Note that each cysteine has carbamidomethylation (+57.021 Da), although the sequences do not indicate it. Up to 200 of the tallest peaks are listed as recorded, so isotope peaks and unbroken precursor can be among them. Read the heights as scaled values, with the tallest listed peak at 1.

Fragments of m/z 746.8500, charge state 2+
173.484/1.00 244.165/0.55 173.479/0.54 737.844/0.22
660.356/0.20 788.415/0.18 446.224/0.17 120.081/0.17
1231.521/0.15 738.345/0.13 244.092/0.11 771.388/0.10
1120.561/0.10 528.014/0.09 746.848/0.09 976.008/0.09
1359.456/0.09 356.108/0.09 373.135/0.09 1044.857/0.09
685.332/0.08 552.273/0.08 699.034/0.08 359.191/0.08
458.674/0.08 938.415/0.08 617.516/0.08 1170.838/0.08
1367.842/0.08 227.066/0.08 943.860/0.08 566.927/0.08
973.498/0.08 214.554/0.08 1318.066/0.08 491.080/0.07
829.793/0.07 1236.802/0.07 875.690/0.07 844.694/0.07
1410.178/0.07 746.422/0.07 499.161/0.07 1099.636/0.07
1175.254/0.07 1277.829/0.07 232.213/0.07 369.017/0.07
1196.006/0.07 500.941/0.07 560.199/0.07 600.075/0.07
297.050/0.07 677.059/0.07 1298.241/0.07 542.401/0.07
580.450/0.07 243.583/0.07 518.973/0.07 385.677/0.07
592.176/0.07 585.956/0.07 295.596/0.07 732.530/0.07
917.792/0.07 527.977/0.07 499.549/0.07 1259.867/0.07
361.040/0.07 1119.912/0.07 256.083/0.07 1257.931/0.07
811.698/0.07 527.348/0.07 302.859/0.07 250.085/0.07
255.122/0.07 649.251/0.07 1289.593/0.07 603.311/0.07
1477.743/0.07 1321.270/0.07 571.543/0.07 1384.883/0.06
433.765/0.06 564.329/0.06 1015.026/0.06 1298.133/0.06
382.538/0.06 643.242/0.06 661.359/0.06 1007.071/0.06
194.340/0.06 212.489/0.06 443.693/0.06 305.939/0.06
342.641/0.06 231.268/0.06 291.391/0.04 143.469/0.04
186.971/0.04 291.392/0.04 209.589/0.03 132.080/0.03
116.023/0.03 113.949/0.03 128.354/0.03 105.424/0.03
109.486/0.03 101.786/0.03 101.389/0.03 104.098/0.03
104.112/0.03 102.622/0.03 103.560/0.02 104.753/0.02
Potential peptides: {"QDEFGQQTISDPK": "high"}
Formula: C63H97N17O25
Theoretical neutral mass: 1491.6842 Da
Precursor error: +0.9 ppm
Cleavages seen: 8 of 12
Protein match: DUF218 domain-containing protein (CHLRE_13g606800v5, A8JB02)
Neutral mass: 1491.685 Da
Matched peaks:
120.08 → Imm-F
227.07 → b2-NH3
244.09 → b2
244.17 → y2
356.11 → b3-NH3
359.19 → y3
373.14 → b3
446.22 → y4
552.27 → y10-NH3++
560.20 → b5-NH3
660.36 → y6
661.36 → y6 13C
737.84 → precursor-H2O++
738.35 → precursor-H2O++ 13C
746.85 → precursor++
771.39 → y7-NH3
788.42 → y7
973.50 → y9
1120.56 → y10
1231.52 → b11-H2O

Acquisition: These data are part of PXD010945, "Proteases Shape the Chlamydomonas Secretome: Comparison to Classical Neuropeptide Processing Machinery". Source species: Chlamydomonas reinhardtii. Experimental condition: material: soluble secretome of mating gametes; extract: SDS-PAGE gel slice, tryptic digest. Proteolytic enzyme: trypsin. Instrument: Orbitrap Fusion; fragmentation: HCD.